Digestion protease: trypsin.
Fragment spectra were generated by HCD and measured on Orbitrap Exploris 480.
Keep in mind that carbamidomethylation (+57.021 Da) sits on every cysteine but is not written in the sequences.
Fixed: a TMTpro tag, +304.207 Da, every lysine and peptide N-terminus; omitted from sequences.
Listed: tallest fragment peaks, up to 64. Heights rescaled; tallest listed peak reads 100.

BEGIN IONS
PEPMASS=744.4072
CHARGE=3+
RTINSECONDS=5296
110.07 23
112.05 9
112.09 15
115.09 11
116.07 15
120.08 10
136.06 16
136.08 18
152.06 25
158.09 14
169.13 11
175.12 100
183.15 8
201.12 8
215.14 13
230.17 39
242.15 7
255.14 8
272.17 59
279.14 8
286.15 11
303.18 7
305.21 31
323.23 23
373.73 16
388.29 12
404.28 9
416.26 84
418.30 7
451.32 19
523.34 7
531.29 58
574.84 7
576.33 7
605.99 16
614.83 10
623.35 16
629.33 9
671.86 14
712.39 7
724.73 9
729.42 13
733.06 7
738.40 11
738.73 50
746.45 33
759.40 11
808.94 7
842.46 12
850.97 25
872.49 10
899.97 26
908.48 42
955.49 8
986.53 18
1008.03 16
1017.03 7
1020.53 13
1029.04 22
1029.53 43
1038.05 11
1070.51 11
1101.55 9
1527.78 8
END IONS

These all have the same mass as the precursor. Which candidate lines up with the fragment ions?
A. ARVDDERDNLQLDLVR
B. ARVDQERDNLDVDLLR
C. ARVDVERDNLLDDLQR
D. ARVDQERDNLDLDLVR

Selected: C, ARVDVERDNLLDDLQR. Compare the matched b and y ions: 4 for A, 5 for B, 14 for C and 5 for D.

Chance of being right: 99%
Identified fragments:
| m/z | ion |
|---|---|
| 112.09 | immonium R-NH3 |
| 158.09 | y1-NH3+ |
| 175.12 | y1+ |
| 242.15 | int. LQ |
| 286.15 | y2-NH3+ |
| 303.18 | y2+ |
| 305.21 | cleaved tag |
| 373.73 | b4++ |
| 416.26 | y3+ |
| 531.29 | y4+ |
| 614.83 | b8-NH3++ |
| 623.35 | b8++ |
| 629.33 | y10++ |
| 671.86 | b9-NH3++ |
| 729.42 | b4-NH3+ |
| 738.40 | precursor-H2O+++ |
| 738.73 | precursor-NH3+++ |
| 746.45 | b4+ |
| 759.40 | y6+ |
| 842.46 | b12-NH3++ |
| 850.97 | b12++ |
| 872.49 | y7+ |
| 899.97 | b13-NH3++ |
| 908.48 | b13++ |
| 986.53 | y8+ |
| 1101.55 | y9+ |